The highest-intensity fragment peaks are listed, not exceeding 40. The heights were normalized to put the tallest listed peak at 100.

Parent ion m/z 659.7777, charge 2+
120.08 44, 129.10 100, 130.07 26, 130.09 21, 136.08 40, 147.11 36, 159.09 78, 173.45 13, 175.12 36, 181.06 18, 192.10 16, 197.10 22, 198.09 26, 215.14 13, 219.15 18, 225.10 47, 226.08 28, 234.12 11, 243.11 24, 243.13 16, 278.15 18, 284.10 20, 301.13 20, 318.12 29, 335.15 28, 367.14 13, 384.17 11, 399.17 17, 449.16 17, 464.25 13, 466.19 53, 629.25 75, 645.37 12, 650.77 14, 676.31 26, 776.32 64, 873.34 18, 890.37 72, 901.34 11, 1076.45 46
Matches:
1. QNWNFYMC(+57.02)R | very strong
Modified residues: carbamidomethylation on C8; Molecular formula: C58H79N17O15S2; Theoretical neutral mass: 1317.5383 Da; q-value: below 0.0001; Species: Fusobacterium nucleatum
Fragment assignments:
  120.08 imm F
  136.08 imm Y
  159.09 imm W
  175.12 y1
  225.10 b2-18
  226.08 b2-17
  243.11 b2
  301.13 int. NW
  318.12 y2-17
  335.15 y2
  449.16 y3-17
  466.19 y3
  629.25 y4
  650.77 prec-18^2
  776.32 y5
  873.34 y6-17
  890.37 y6
  1076.45 y7

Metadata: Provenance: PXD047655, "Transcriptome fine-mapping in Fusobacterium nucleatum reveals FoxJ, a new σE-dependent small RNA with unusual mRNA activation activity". The material is from Fusobacterium nucleatum subsp. nucleatum ATCC 23726. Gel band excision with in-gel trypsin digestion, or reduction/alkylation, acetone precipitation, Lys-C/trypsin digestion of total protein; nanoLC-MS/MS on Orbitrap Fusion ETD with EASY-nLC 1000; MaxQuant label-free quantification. Sample conditions: strain: ATCC 23726; material: cells; genome: NZ_CP028109.1. Cleaved with trypsin. Instrument used: Orbitrap Fusion. Fragmentation used: HCD.